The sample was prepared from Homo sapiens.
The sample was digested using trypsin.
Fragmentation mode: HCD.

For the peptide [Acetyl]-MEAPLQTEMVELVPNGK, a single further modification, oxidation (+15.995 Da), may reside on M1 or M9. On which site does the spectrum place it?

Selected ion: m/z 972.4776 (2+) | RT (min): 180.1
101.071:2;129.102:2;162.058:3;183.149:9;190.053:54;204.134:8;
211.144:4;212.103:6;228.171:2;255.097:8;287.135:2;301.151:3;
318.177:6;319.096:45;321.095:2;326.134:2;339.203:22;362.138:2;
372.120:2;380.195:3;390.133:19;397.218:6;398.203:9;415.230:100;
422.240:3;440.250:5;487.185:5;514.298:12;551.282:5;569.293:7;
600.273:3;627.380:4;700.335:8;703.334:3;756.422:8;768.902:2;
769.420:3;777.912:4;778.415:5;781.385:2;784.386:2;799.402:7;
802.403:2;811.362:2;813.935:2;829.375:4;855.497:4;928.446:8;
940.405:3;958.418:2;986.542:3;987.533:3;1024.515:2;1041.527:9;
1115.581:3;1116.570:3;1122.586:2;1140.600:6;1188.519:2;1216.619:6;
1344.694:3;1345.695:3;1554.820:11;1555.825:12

The site of modification is M1; the peptide is [Acetyl]-M[Oxidation]EAPLQTEMVELVPNGK. Take b1 at 190.053, b2 at 319.096 and b3 at 390.133: this evidence fits M1 and not M9.

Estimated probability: 99%
Matched peaks:
- y2, 204.134
- y3, 318.177
- y4, 415.230
- y5, 514.298
- y6, 627.380
- y7, 756.422
- y8, 855.497
- y9, 986.542
- y10, 1115.581
- y11, 1216.619
- y12, 1344.694
- y14, 1554.820
- y14²⁺, 777.912
- b1, 190.053
- b2, 319.096
- b3, 390.133
- b4, 487.185
- b5, 600.273
- b7, 829.375
- b8, 958.418
- b10, 1188.519
- y1-H2O, 129.102
- y3-NH3, 301.151
- y4-H2O, 397.218
- y4-NH3, 398.203
- y14-H2O²⁺, 768.902
- b2-CH4SO, 255.097
- b3-CH4SO, 326.134
- b3-H2O, 372.120
- b7-H2O, 811.362
- b8-H2O, 940.405
- a1, 162.058
- a3, 362.138
- internal PL-CO, 183.149
- internal PL, 211.144
- internal PN, 212.103
- internal PLQ, 339.203
- internal PLQT, 440.250
- internal PLQTE, 569.293
- internal PLQTEM, 700.335
- imm(Q), 101.071
- y14²⁺+i, 778.415
- y12+i, 1345.695
- y14+i, 1555.825